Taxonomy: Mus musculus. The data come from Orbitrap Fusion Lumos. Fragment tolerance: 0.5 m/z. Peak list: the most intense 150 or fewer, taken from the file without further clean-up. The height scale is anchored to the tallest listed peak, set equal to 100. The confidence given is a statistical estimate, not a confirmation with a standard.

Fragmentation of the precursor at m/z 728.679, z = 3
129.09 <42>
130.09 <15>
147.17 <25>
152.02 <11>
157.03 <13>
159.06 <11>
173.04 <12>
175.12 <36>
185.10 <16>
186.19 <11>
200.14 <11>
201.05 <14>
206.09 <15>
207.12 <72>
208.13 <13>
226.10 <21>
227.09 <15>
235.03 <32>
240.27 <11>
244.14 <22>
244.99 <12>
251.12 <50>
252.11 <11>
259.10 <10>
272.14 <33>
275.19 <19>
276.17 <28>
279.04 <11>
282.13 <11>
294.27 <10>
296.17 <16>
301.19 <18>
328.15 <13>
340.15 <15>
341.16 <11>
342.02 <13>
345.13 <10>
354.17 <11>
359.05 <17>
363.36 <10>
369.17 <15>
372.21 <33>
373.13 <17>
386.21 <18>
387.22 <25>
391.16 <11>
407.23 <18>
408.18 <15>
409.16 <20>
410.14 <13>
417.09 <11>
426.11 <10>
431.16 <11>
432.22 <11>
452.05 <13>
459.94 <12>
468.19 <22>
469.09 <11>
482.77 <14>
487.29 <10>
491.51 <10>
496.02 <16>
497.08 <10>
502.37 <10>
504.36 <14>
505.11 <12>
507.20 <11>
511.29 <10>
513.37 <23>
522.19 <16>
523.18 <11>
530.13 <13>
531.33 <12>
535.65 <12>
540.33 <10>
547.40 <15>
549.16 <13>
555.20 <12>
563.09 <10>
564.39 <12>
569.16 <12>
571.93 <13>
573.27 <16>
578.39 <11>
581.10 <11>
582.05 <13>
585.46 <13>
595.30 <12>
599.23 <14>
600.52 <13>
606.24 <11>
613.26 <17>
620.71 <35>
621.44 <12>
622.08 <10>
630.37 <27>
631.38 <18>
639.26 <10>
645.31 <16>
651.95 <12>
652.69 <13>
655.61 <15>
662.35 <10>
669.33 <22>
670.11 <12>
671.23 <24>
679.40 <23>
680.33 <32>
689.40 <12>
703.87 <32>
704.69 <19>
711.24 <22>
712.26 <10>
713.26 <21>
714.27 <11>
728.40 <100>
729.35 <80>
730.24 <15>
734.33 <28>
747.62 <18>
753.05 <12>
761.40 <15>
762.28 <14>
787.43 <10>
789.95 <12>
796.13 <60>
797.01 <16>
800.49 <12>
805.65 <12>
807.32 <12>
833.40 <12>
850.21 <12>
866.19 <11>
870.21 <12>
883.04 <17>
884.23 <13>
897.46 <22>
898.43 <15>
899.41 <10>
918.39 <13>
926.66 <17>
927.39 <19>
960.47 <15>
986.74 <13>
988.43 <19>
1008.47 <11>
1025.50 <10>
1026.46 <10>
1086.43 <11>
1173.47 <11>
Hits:
1. SFSSSPSPS[+79.9663]PTPSPHRPPVR (0.90)
2. SFSSSPSPSPTPS[+79.9663]PHRPPVR (0.05)
The site of the modification is ambiguous.
Protein: Zinc finger CCCH domain-containing protein 18 (Zc3h18, Q0P678)
Location: 597-616
Precursor neutral mass: 2183.015 Da
Order not fixed by the main ion series: S1-F2, S5-S7, P8-P14, H15-R16, P17-V19
Matched peaks (top candidate):
  175.12 y1
  207.12 a2
  235.03 b2
  409.16 b4
  468.19 y4
  620.71 y11++ or b12++
  680.33 b7
  753.05 y13++
  761.40 y6
  796.13 y15-H3PO4++ or y14++